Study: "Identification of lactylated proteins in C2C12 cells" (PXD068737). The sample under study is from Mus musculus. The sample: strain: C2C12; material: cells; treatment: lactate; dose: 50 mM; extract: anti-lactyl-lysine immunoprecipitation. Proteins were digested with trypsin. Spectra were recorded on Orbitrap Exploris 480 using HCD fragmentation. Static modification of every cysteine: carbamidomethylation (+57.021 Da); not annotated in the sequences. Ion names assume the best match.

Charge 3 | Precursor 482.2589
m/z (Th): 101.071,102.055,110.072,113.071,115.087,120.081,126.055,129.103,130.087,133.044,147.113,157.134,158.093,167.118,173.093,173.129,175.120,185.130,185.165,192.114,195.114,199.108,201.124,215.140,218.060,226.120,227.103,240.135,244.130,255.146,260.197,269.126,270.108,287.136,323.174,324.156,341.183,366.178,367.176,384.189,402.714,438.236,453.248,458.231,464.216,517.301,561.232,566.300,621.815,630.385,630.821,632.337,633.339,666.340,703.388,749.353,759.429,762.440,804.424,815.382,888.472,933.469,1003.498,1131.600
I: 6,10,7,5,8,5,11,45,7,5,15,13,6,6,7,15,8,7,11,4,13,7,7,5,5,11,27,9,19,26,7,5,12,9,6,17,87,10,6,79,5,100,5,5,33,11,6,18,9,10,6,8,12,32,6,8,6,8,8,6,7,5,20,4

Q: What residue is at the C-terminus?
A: Lysine [K].

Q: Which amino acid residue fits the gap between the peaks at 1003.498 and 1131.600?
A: The gap equals 128.102 and corresponds to lysine (K), which has a residue mass of 128.095.

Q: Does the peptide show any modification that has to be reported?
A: No, nothing to report.

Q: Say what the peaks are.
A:
147.113  y1
260.197  y2
517.301  y4
630.385  y5
759.429  y6
888.472  y7
1003.498  y8
1131.600  y9
566.300  y9^2+
630.821  y10^2+
666.340  y11^2+
185.130  b2
815.382  b7
129.103  y1-H2O
130.087  y1-NH3
621.815  y10-H2O^2+
167.118  b2-H2O
157.134  a2
101.071  imm(Q)
102.055  imm(E)

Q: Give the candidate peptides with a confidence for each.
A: IAEKDEEIEQLK (0.99)